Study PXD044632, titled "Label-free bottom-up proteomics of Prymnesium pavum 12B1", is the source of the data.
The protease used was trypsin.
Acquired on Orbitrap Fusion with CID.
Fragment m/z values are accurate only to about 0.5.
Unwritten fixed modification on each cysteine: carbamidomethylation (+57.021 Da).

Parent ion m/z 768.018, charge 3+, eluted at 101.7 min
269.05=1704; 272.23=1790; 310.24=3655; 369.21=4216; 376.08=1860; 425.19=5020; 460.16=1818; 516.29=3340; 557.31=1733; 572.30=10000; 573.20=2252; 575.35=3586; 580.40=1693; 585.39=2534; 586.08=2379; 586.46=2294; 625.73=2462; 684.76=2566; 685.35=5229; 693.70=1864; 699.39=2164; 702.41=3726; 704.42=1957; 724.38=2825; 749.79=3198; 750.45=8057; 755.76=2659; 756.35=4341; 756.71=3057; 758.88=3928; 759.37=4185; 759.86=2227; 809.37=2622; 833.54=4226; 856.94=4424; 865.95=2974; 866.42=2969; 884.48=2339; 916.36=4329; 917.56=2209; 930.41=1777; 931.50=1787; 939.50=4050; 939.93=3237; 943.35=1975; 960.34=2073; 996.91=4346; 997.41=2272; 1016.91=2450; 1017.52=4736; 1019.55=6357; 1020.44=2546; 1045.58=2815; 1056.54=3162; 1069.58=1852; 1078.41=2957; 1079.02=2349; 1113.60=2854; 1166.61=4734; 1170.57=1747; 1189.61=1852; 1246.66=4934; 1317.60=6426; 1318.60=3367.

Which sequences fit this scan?
DKPM[Oxidation]PWTLAGGSECALFDYK
Certainty: secure

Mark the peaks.
310.24 y_2 +YK, 425.19 y_3 +D, 572.30 y_4 +F, 685.35 y_5 +L, 756.35 y_6 +A, 916.36 y_7 +C, 1045.58 y_8 +E, 1189.61 y_10 +GS, 1246.66 y_11 +G, 1317.60 y_12 +A, 585.39 b_5, 1056.54 b_9, 1113.60 b_10 +G, 1170.57 b_11 +G, 586.08 b_11^2, 693.70 b_13^2 +SE, 809.37 b_15^2 +CA, 865.95 b_16^2 +L, 939.50 b_17^2 +F, 996.91 b_18^2 +D, 1078.41 b_19^2 +Y, 856.94 b_16-H2O^2, 930.41 b_17-H2O^2, 1069.58 b_19-H2O^2, 557.31 b_10^2 or a_5, 573.20 y_4 M+1, 1318.60 y_12 M+1

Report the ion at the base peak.
It is y_4 at m/z 572.30: the last 4 residues (FDYK), charge 1+.

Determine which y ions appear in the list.
y2, y3, y4, y5, y6, y7, y8, y10, y11 and y12.

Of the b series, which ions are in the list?
b5, b9, b10, b11, b13, b15, b16, b17, b18 and b19.

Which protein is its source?
Mitochondrial cytochrome c oxidase subunit VIa (AB1Y20_015281, A0AB34JWB2), residues 77 to 96.